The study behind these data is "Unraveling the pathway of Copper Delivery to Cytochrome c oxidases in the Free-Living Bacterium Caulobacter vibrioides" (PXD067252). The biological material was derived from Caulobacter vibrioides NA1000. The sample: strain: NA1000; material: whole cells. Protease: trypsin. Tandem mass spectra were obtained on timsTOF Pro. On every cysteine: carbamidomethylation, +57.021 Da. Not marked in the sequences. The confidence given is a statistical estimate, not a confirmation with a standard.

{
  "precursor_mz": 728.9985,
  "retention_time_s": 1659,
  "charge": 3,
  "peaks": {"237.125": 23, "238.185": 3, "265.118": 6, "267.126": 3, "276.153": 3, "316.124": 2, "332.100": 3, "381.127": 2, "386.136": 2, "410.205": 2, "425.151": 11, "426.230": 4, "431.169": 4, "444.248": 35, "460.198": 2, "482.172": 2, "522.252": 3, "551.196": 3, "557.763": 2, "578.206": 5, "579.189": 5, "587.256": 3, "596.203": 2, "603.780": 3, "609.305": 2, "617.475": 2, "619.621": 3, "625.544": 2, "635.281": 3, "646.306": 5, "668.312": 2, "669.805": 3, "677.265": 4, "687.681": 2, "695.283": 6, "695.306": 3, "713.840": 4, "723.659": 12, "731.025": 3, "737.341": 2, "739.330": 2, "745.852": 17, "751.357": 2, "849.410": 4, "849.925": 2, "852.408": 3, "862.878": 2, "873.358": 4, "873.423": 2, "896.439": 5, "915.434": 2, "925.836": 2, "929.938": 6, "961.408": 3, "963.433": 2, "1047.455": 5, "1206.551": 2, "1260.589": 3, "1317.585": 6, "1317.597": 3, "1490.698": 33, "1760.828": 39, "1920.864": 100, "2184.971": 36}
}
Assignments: 237.125 is a2+, 265.118 is b2+, 276.153 is y2+, 381.127 is int(YCG), 425.151 is b3+, 426.230 is y4-H2O+, 431.169 is int(CGNV), 444.248 is y4+, 482.172 is b4+, 522.252 is y9++, 578.206 is b5-H2O+, 579.189 is b5-NH3+, 603.780 is y10++, 646.306 is y6+, 677.265 is b6-H2O+, 695.283 is b6+, 737.341 is y13-NH3++, 745.852 is y13++, 852.408 is y15++, 896.439 is y8+, 1206.551 is y10+, 1317.585 is y11-NH3+, 1490.698 is y13+, 1760.828 is y16+, 1920.864 is y17+, 2184.971 is prec+
Likeliest peptide: TYCGNVGVQYM(+15.99)HISDPAEK
Reliability: 99%
Mods: oxidation on M11
Molecular formula: C93H141N25O32S2
Monoisotopic mass: 2183.9616 Da
Error: +5.5 ppm
Cleavages seen: 10 of 18
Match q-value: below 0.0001
Taxon: Caulobacter vibrioides
Measured neutral mass: 2183.974 Da
Order not fixed by the main ion series: T1-Y2, N5-V6, G7-Q9, H12-I13, S14-D15, P16-A17, E18-K19